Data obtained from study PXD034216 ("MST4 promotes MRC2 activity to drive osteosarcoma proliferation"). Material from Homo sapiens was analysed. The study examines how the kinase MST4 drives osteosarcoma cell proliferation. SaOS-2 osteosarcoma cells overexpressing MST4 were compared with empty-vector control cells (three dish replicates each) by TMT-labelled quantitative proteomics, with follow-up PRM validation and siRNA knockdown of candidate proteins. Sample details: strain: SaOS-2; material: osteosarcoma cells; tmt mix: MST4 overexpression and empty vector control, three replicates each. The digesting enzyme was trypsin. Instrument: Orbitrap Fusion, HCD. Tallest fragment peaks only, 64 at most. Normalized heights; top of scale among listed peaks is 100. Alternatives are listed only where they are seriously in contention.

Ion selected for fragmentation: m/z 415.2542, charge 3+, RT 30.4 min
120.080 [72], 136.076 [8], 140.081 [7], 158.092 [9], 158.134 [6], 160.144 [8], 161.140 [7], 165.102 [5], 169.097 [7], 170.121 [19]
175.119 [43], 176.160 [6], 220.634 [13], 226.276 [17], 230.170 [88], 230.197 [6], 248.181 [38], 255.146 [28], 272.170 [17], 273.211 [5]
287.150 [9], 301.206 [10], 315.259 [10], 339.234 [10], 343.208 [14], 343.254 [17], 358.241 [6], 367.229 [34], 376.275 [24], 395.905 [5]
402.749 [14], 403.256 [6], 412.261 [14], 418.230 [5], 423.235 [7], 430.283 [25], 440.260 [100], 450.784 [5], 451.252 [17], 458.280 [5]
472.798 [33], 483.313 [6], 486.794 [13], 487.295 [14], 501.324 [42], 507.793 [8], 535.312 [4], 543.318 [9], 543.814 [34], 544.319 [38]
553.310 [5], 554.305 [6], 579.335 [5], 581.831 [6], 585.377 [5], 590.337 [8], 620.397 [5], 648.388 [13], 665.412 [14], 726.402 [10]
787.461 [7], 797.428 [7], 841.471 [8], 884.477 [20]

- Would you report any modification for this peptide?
  Modified: yes (a TMT 6/10/11-plex tag on the N-terminus).

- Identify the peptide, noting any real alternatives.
  [+229.1629]-LSAFRPAPR
Reliability: secure

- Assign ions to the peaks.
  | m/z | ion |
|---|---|
| 440.260 | y4 |
| 230.170 | intact tag |
| 120.080 | imm. F |
| 175.119 | y1 |
| 501.324 | b3 |
| 255.146 | y2-NH3 |
| 430.283 | b2 |
| 884.477 | y8-NH3 |
| 451.252 | y8(2+) |
| 343.254 | b1 |
| 272.170 | y2 |
| 343.208 | y3 |
| 402.749 | b5(2+) |
| 487.295 | b7(2+) 13C |
| 486.794 | b7(2+) |
| 648.388 | b4 |
| 220.634 | y4(2+) |
| 315.259 | a1 |
| 726.402 | y6-NH3 |
| 158.092 | y1-NH3 |
| 423.235 | y4-NH3 |
| 787.461 | b5-NH3 |
| 169.097 | int. PA |
| 483.313 | b3-H2O |
| 620.397 | a4 |
| 579.335 | y5-NH3 |

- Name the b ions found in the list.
  b1, b2, b3, b4, b5 and b7.